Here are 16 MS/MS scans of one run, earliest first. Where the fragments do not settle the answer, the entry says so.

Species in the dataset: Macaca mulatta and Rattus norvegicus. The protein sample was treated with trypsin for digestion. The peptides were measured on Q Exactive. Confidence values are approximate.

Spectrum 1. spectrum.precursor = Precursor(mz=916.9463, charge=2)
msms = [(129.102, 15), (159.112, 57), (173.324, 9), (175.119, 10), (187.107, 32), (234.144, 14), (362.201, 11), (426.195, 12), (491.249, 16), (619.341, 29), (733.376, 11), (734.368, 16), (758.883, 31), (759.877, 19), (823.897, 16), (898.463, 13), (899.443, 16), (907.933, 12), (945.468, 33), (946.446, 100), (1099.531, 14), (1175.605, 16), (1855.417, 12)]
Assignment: SVEGPSTTKPDN(deam)KEQSK
How sure: secure, 98%
Theoretical neutral mass: 1831.8800 Da | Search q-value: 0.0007 | Measured neutral mass: 1831.878 Da | Residues the ladder does not order: S1-V2, E3-T7, T8-K9, P10-D11, S16-K17
Peak assignments:
y2: 234.144
y3: 362.201
y4: 491.249
y5: 619.341
y6: 734.368
y8: 946.446
y10: 1175.605
y15++: 823.897
b2: 187.107
b11: 1099.531
y1-H2O: 129.102
a2: 159.112
precursor-H2O++: 907.933

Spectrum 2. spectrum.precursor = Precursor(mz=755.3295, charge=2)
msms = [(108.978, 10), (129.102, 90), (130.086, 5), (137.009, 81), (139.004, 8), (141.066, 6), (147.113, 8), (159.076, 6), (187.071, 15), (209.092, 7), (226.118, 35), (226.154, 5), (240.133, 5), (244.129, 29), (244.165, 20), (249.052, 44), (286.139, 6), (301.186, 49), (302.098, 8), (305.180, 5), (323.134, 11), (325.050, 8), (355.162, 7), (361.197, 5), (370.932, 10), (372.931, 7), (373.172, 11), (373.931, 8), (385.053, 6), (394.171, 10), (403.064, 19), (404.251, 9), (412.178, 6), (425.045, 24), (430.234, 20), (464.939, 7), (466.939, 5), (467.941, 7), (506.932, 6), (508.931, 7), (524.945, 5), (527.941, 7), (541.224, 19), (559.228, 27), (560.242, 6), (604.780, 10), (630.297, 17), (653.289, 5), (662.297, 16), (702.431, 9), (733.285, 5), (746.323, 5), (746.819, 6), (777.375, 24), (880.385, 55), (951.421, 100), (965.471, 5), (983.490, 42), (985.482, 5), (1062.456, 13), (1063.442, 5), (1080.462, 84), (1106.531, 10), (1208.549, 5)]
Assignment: ADDKEACFAEEGPK
How sure: secure, 99%
Theoretical neutral mass: 1508.6453 Da | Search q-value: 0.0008 | Measured neutral mass: 1508.644 Da | Residues the ladder does not order: A1-D2, F8-E10
Peak assignments:
y1: 147.113
y2: 244.165
y3: 301.186
y4: 430.234
y7: 777.375
y8: 880.385
y9: 951.421
y10: 1080.462
y11: 1208.549
y11++: 604.780
y12++: 662.297
b2: 187.071
b3: 302.098
b5: 559.228
b7: 733.285
y1-H2O: 129.102
y1-NH3: 130.086
y2-H2O: 226.154
y10-H2O: 1062.456
y10-NH3: 1063.442
y12-H2O++: 653.289
b4-H2O: 412.178
b5-H2O: 541.224
a2: 159.076
precursor-H2O++: 746.323
precursor-NH3++: 746.819
int DK: 244.129
int DKE-H2O: 355.162
int DKE: 373.172

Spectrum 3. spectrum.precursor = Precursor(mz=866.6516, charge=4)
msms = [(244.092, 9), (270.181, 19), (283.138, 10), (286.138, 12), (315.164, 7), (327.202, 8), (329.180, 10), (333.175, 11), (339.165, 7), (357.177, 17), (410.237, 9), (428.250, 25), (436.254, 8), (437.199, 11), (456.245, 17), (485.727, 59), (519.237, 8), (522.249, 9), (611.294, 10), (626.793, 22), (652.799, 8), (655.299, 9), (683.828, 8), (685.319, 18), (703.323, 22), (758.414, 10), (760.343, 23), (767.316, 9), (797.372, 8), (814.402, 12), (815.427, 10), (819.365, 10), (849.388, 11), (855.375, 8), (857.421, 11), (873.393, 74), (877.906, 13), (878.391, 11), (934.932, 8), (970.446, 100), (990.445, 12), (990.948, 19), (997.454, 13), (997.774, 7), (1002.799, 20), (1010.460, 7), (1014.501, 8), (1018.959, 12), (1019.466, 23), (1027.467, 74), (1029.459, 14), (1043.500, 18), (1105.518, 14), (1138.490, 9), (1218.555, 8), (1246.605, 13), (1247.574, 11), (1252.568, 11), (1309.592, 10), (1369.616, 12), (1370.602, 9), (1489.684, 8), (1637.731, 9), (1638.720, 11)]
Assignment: not identified
Measured neutral mass: 3462.577 Da

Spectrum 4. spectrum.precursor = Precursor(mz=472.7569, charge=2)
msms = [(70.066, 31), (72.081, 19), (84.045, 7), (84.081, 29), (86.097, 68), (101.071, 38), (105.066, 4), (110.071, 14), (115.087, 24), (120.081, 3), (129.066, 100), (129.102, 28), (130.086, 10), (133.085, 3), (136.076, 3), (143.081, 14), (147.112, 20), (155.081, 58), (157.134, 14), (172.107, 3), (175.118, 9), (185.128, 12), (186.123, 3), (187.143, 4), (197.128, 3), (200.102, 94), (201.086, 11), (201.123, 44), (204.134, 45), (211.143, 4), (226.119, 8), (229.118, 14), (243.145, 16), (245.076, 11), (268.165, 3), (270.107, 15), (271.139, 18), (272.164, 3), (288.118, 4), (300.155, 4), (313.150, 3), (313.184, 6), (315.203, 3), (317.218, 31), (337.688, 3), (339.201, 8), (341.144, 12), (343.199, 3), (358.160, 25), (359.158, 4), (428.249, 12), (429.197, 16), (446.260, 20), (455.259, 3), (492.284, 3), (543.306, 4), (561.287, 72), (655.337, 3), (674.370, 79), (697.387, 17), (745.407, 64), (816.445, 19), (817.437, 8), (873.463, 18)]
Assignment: AGAALDELGK
How sure: secure, 99%
Theoretical neutral mass: 943.4975 Da | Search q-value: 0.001 | Measured neutral mass: 943.499 Da | Specificity: one end was not made by the enzyme | Residues the ladder does not order: none
Peak assignments:
y1: 147.112
y2: 204.134
y3: 317.218
y4: 446.260
y5: 561.287
y6: 674.370
y6++: 337.688
y7: 745.407
y8: 816.445
y9: 873.463
b2: 129.066
b3: 200.102
b4: 271.139
y1-H2O: 129.102
y1-NH3: 130.086
y2-H2O: 186.123
y4-H2O: 428.249
a2: 101.071
a3: 172.107
a4: 243.145
int AA-CO: 115.087
int AA: 143.081
int AL-CO: 157.134
int AL: 185.128
int LD-CO: 201.123
int LD: 229.118
int DE: 245.076
int ALD: 300.155
int GAAL: 313.184
int LDE: 358.160
int ALDE: 429.197
imm E-H2O: 84.045
imm K-NH3: 84.081
imm L/I: 86.097

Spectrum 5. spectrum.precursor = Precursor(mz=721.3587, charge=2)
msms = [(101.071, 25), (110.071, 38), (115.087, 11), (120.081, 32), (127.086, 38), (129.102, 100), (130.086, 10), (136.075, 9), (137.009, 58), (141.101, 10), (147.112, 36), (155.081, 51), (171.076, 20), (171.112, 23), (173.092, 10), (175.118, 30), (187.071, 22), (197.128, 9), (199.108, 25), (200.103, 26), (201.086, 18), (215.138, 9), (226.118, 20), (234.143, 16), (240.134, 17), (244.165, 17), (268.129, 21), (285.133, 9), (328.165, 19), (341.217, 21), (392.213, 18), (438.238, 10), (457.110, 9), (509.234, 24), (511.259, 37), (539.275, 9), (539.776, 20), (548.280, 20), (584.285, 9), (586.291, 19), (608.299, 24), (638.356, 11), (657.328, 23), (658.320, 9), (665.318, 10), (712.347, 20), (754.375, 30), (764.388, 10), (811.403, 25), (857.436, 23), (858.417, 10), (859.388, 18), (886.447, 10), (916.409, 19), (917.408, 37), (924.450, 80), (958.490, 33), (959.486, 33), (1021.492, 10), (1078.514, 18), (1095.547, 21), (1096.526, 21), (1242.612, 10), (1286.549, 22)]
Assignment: TPFHTSLHQGTSK picked at isotope +1
How sure: probable, 90%
Theoretical neutral mass: 1439.7157 Da | Measured neutral mass: 1440.703 Da (M+1 peak) | Residues the ladder does not order: T1-P2, S6-L7, H8-Q9, G10-T11
Peak assignments:
y1: 147.112
y2: 234.143
y4: 392.213
y6: 657.328
y8: 857.436
y9: 958.490
y10: 1095.547
y10++: 548.280
y11: 1242.612
b2: 199.108
b5: 584.285
y1-H2O: 129.102
y1-NH3: 130.086
y10-NH3: 1078.514
y10-H2O++: 539.275
y10-NH3++: 539.776
b3-H2O: 328.165
a2: 171.112
precursor-NH3++: 712.347
imm Q: 101.071
imm H: 110.071
imm F: 120.081
y9 M+1: 959.486

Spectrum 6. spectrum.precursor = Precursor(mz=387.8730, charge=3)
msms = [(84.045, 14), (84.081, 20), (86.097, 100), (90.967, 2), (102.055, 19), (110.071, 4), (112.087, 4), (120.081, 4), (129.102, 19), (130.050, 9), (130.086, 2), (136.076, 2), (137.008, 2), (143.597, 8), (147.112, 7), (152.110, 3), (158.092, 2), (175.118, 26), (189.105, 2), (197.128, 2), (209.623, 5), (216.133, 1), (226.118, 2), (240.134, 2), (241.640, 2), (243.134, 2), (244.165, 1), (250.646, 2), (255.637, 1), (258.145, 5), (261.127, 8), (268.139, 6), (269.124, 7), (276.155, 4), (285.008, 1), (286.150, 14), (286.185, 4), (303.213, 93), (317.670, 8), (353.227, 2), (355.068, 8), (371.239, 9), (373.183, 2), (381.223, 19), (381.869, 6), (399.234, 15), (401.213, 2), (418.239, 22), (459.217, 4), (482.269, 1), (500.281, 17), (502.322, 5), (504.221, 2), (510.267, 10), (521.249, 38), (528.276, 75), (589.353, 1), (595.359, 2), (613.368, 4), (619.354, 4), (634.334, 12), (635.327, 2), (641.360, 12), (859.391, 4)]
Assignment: ERLELCDKR
How sure: secure, 99%
Theoretical neutral mass: 1160.5972 Da | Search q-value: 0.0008 | Measured neutral mass: 1160.597 Da | Residues the ladder does not order: E1-R2
Peak assignments:
y1: 175.118
y2: 303.213
y2++: 152.110
y3: 418.239
y3++: 209.623
y4: 521.249
y4++: 261.127
y5: 634.334
y5++: 317.670
b2: 286.150
b3: 399.234
b4: 528.276
b5: 641.360
b7: 859.391
y1-NH3: 158.092
y2-NH3: 286.185
y2-NH3++: 143.597
y3-NH3: 401.213
y4-NH3: 504.221
y6-H2O++: 373.183
b2-H2O: 268.139
b2-NH3: 269.124
b3-H2O: 381.223
b4-H2O: 510.267
b4-H2O++: 255.637
a1: 102.055
a3: 371.239
a4: 500.281
a5: 613.368
precursor-H2O+++: 381.869
int LE: 243.134
imm E-H2O: 84.045
imm K-NH3: 84.081
imm L/I: 86.097
imm R-NH3: 112.087

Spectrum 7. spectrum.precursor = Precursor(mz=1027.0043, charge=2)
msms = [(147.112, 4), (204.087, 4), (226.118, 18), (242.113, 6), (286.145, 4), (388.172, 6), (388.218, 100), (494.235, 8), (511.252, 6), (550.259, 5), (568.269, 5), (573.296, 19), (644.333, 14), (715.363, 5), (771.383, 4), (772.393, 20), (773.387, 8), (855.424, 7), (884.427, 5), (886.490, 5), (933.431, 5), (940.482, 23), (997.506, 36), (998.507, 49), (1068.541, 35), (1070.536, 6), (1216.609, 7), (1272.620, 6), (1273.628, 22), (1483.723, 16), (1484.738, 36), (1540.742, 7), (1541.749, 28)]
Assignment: GEVGPAGPNGFAGPAGSAGQPGAK picked at isotope +2
How sure: probable, 90%
Theoretical neutral mass: 2049.9868 Da | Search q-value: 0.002 | Protein: Collagen alpha-2(I) chain (Col1a2, P02466) | Protein's organism: Rattus norvegicus | Measured neutral mass: 2051.994 Da (M+2 peak) | Residues the ladder does not order: G1-V3, G4-A6, P8-N9, G10-F11, P14-A15, S17-A23
Peak assignments:
y1: 147.112
y8: 715.363
y9: 772.393
y11: 940.482
y12: 997.506
y13: 1068.541
y15: 1272.620
y17: 1483.723
y18: 1540.742
b3: 286.145
b6: 511.252
b7: 568.269
b7-H2O: 550.259
int GPA: 226.118
int PAGPNG: 494.235
y12 M+1: 998.507
y15 M+1: 1273.628
y17 M+1: 1484.738
y18 M+1: 1541.749

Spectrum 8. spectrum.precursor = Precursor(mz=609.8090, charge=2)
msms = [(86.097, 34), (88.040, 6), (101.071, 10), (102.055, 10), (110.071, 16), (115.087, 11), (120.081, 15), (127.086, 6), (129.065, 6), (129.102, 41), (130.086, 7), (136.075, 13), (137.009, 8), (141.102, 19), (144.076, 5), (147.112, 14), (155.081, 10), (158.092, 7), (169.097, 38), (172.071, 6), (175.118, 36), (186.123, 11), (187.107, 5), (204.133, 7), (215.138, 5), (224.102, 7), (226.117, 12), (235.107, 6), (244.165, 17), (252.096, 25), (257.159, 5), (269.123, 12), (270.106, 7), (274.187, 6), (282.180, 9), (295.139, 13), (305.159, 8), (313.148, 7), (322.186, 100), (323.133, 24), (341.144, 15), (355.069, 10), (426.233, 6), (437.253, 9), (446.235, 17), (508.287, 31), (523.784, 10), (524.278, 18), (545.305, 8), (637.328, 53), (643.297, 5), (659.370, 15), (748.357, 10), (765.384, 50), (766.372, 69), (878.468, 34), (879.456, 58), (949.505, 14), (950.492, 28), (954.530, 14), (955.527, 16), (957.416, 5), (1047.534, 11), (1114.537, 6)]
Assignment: NGPALQ(deam)EAYVR
How sure: favoured, 70%
Alternatives: N(deam)GPALQEAYVR, outside chance, 25%
Localization is not certain.
Measured neutral mass: 1217.603 Da
Peak assignments under the best match:
y1: 175.118
y2: 274.187
y3: 437.253
y4: 508.287
y5: 637.328
y6: 766.372
y7: 879.456
y8: 950.492
y9: 1047.534
y9++: 524.278
b2: 172.071
b3: 269.123
y1-NH3: 158.092
y2-NH3: 257.159
y6-H2O: 748.357
b3-NH3: 252.096
b4-NH3: 323.133
a2: 144.076
int GP-CO: 127.086
int PA-CO: 141.102
int GP: 155.081
int PA: 169.097
int GPA: 226.117
int AY: 235.107
int PAL: 282.180
imm L/I: 86.097
imm E: 102.055
imm Y: 136.075

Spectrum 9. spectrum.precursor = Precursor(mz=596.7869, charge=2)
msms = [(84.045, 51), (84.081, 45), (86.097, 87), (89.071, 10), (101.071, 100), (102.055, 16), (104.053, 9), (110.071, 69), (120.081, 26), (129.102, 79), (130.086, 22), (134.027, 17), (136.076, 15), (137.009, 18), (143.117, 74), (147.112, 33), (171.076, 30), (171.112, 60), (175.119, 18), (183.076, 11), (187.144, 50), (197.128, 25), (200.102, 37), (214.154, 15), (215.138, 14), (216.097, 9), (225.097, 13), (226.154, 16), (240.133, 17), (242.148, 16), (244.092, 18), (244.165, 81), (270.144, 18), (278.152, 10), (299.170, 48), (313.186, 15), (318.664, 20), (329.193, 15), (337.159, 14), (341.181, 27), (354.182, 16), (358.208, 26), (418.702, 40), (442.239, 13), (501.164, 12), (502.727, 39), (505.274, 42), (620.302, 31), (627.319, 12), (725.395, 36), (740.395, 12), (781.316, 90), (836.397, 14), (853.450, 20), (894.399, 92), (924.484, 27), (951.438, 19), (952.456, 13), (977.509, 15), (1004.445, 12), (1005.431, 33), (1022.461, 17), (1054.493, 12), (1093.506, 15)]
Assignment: no reliable match
Measured neutral mass: 1191.559 Da

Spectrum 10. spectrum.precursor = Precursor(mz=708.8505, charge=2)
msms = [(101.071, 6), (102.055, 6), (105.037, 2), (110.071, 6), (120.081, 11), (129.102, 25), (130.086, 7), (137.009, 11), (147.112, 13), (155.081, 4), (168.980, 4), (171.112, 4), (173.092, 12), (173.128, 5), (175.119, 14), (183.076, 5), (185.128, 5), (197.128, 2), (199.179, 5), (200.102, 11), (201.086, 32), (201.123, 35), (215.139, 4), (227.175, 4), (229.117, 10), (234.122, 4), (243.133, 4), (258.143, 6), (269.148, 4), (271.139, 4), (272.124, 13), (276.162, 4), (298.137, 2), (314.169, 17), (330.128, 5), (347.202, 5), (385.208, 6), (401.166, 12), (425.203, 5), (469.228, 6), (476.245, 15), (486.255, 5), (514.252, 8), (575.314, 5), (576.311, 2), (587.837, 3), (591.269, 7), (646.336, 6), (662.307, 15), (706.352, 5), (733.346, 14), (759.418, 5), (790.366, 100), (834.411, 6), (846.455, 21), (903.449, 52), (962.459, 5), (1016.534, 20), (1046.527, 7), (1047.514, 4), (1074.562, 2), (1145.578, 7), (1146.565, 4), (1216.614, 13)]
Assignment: AQ(deam)AELLGAADEATR
How sure: secure, 98%
Theoretical neutral mass: 1415.6892 Da | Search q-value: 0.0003 | Protein: ATP synthase F(1) complex subunit delta, mitochondrial (STK11, F7ERL9) | Protein's organism: Macaca mulatta | Measured neutral mass: 1415.686 Da | Residues the ladder does not order: A1-Q2, A12-T13
Peak assignments:
y1: 175.119
y3: 347.202
y4: 476.245
y5: 591.269
y6: 662.307
y7: 733.346
y8: 790.366
y9: 903.449
y10: 1016.534
y11: 1145.578
y12: 1216.614
b2: 201.086
b3: 272.124
b4: 401.166
b5: 514.252
b2-H2O: 183.076
a2: 173.092
a5: 486.255
int LG: 171.112
int LL-CO: 199.179
int GAA: 200.102
int EL-CO: 215.139
int LL: 227.175
int EL: 243.133
int AEL: 314.169
int Q(deam)AE: 330.128
imm E: 102.055

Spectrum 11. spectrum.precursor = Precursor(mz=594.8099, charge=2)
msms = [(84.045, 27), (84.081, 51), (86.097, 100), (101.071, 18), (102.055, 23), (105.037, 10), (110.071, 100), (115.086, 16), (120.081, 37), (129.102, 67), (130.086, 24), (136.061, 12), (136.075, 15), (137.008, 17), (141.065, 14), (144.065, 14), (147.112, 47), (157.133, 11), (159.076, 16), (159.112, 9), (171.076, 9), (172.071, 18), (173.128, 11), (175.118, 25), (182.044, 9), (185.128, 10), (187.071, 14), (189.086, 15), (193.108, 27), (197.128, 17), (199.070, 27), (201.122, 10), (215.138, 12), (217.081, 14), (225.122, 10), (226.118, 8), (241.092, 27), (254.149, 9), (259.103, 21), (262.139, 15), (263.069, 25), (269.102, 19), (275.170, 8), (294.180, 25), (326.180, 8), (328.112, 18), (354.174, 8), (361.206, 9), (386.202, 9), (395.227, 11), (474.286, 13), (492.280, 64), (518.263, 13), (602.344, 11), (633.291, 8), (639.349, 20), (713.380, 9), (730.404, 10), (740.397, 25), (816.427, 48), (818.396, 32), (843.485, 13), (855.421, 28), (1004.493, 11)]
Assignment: DTQ(deam)LQQIVDK
How sure: secure, 99%
Theoretical neutral mass: 1187.6034 Da | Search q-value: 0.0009 | Measured neutral mass: 1187.605 Da | Residues the ladder does not order: D1-T2
Peak assignments:
y1: 147.112
y2: 262.139
y3: 361.206
y4: 474.286
y5: 602.344
y6: 730.404
y7: 843.485
b2: 217.081
y1-H2O: 129.102
y1-NH3: 130.086
y6-NH3: 713.380
b2-H2O: 199.070
b3-H2O: 328.112
a2: 189.086
imm Q-NH3: 84.045
imm K-NH3: 84.081
imm L/I: 86.097
imm Q: 101.071

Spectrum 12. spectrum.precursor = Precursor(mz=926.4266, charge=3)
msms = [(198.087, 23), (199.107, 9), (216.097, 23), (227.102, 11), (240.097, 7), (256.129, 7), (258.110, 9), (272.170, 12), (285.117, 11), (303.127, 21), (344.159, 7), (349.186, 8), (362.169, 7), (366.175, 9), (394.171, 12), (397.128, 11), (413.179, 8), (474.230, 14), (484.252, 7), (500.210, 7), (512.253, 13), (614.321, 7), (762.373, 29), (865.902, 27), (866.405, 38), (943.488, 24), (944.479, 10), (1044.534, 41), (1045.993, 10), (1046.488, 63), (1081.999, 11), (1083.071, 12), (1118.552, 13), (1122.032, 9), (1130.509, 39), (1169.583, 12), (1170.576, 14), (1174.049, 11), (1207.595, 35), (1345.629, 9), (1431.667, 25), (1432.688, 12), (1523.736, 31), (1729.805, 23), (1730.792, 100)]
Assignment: GSASQSPAPTYPSDSHYTSLEQN(deam)VPR
How sure: uncertain, 50%
Alternatives: GSASQSPAPTYPSDSHYTSLEQ(deam)NVPR, uncertain, 45%
Localization is not certain.
Measured neutral mass: 2776.258 Da
Peak assignments under the best match:
y2: 272.170
y5: 614.321
y8: 943.488
y9: 1044.534
y10: 1207.595
y12: 1431.667
y15: 1730.792
y15++: 865.902
y18++: 1046.488
y19++: 1081.999
y20++: 1130.509
y21++: 1174.049
b3: 216.097
b4: 303.127
y20-NH3++: 1122.032
b3-H2O: 198.087
b4-H2O: 285.117
b5-H2O: 413.179
b6-H2O: 500.210
b10-H2O: 866.405
int PT: 199.107
int EQ-H2O: 240.097
int SPA: 256.129
int EQ: 258.110
int PTY-H2O: 344.159
int PTY: 362.169

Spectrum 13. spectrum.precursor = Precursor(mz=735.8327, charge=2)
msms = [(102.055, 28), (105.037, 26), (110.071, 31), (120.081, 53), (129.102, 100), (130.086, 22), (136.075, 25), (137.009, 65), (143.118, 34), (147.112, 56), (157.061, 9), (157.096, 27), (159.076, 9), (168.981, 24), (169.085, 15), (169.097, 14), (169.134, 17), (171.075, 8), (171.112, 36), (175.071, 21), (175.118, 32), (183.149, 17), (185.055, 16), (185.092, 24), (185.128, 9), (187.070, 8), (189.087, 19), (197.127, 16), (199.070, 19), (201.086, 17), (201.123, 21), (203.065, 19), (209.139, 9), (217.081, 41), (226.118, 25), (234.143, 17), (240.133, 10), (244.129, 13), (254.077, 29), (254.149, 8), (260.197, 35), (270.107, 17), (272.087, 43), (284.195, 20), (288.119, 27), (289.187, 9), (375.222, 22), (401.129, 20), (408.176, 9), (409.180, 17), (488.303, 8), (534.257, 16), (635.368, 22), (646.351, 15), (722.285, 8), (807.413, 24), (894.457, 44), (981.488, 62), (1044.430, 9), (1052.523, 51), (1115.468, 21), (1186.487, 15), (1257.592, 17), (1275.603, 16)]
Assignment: N(deam)SSEASSGDFLDLK
How sure: secure, 98%
Theoretical neutral mass: 1469.6522 Da | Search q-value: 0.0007 | Measured neutral mass: 1469.651 Da | Residues the ladder does not order: N1-S2, S3-E4, G8-D9
Peak assignments:
y1: 147.112
y2: 260.197
y3: 375.222
y4: 488.303
y5: 635.368
y7: 807.413
y8: 894.457
y9: 981.488
y10: 1052.523
b2: 203.065
y1-H2O: 129.102
y1-NH3: 130.086
b2-H2O: 185.055
b3-H2O: 272.087
b4-H2O: 401.129
a2: 175.071
int SEA-H2O: 270.107
int SEA: 288.119
imm E: 102.055
imm F: 120.081

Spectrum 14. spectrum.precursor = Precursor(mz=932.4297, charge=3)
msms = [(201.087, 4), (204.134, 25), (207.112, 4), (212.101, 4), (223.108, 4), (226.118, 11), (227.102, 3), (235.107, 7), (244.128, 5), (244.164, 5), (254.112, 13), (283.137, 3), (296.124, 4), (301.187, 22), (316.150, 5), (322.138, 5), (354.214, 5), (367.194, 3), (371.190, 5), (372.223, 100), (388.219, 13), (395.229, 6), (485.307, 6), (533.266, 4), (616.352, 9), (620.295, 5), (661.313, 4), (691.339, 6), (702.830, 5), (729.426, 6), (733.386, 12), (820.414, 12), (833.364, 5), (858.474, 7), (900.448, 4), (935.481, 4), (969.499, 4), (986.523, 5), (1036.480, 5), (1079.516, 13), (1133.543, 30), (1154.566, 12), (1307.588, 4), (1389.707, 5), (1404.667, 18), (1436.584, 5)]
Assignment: AYSYVASSS(ph)PPLSPSSPSESPTFSPGK picked at isotope +1
How sure: outside chance, 35%
Alternatives: AYSYVASSSPPLS(ph)PSSPSESPTFSPGK picked at isotope +1, outside chance, 25%; AYSYVASS(ph)SPPLSPSSPSESPTFSPGK picked at isotope +1, outside chance, 10%; AYSYVAS(ph)SSPPLSPSSPSESPTFSPGK picked at isotope +1, outside chance, 10%
Localization is not certain.
Measured neutral mass: 2794.267 Da (M+1 peak)
Peak assignments under the best match:
y2: 204.134
y3: 301.187
y4: 388.219
y7: 733.386
y7++: 367.194
y8: 820.414
y10: 1036.480
y11: 1133.543
y13: 1307.588
y14: 1404.667
y14++: 702.830
b2: 235.107
b3: 322.138
y4-NH3: 371.190
a2: 207.112
int PPLS: 395.229

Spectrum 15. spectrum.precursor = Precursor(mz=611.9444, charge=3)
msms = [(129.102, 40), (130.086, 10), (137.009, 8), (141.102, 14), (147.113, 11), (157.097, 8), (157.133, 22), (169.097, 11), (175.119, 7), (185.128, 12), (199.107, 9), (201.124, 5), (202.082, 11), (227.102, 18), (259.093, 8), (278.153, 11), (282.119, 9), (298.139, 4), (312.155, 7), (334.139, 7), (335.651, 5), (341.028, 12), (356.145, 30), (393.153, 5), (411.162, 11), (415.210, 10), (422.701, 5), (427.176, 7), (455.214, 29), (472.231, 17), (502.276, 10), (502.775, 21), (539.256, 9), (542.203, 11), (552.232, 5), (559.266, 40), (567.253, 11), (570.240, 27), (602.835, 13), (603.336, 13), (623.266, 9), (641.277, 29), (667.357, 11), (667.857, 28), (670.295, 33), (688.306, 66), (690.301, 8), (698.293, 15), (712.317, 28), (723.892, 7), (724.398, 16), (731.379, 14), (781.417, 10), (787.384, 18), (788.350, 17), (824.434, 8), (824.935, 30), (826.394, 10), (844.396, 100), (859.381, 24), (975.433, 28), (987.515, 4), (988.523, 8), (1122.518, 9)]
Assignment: APQ(deam)EVDAFMGVESGHMK
How sure: secure, 98%
Theoretical neutral mass: 1832.8073 Da | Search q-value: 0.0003 | Measured neutral mass: 1832.811 Da | Residues the ladder does not order: A1-P2, E4-D6, G10-V11
Peak assignments:
y1: 147.113
y2: 278.153
y3: 415.210
y4: 472.231
y5: 559.266
y6: 688.306
y8: 844.396
y8++: 422.701
y9: 975.433
b2: 169.097
b3: 298.139
b6: 641.277
b7: 712.317
b8: 859.381
y1-H2O: 129.102
y1-NH3: 130.086
y6-H2O: 670.295
y6-H2O++: 335.651
b6-H2O: 623.266
a2: 141.102
int GV: 157.097
int PQ(deam)-CO: 199.107
int PQ(deam): 227.102
int Q(deam)E: 259.093
int SGH: 282.119
int DAF: 334.139
int PQ(deam)E: 356.145
int ESGH: 411.162
int PQ(deam)EV: 455.214
int PQ(deam)EVD: 570.240

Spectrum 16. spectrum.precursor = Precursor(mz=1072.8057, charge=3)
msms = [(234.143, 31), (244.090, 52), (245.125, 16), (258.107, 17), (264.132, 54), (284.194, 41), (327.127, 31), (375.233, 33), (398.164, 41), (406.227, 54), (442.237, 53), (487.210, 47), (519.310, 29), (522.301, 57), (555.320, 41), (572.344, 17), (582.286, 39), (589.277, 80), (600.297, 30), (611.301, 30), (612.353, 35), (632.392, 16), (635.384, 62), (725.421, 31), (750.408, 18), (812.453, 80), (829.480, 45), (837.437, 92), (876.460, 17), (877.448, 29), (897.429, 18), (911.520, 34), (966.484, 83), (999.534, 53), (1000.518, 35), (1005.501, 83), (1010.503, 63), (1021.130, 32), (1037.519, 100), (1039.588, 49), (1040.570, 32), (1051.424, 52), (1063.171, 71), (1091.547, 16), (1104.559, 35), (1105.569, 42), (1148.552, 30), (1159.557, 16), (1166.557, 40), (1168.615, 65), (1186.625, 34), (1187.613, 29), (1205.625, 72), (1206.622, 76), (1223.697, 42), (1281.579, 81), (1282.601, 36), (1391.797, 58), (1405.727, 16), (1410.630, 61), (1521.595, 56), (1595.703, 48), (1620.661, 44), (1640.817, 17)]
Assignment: ALVLDC(cam)HY(ph)PEDEVGQEDEAESDIFSIR
How sure: probable, 90%
Theoretical neutral mass: 3215.3642 Da | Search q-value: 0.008 | Measured neutral mass: 3215.395 Da | Residues the ladder does not order: A1-V3, L4-V13, G14-Q15, S25-R27
Peak assignments:
y3: 375.233
y4: 522.301
y5: 635.384
y6: 750.408
y7: 837.437
y8: 966.484
y9: 1037.519
y10: 1166.557
y11: 1281.579
y12: 1410.630
y14: 1595.703
b3: 284.194
y10-H2O: 1148.552